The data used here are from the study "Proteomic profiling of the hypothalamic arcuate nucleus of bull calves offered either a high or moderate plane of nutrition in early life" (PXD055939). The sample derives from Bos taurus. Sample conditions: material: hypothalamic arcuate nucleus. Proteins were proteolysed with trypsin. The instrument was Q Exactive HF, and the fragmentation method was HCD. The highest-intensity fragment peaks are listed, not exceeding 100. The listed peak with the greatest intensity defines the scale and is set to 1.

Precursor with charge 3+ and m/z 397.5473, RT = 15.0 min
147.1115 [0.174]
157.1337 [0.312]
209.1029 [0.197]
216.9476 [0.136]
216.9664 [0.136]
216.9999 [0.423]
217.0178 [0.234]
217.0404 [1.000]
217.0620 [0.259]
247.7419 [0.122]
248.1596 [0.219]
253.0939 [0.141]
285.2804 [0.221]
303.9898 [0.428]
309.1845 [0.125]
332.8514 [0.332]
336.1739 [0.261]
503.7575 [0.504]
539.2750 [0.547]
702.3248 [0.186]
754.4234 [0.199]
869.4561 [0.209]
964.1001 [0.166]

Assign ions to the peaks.
mz,ion
147.11,y1 +K
248.16,y2 +T
309.18,y5²⁺ +LQQ
754.42,y6 +H
869.46,y7 +D
503.76,y8²⁺ +H
336.17,y8³⁺
539.28,y9²⁺ +A
157.13,a2

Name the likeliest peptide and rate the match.
LAHDHLQQTK - almost certain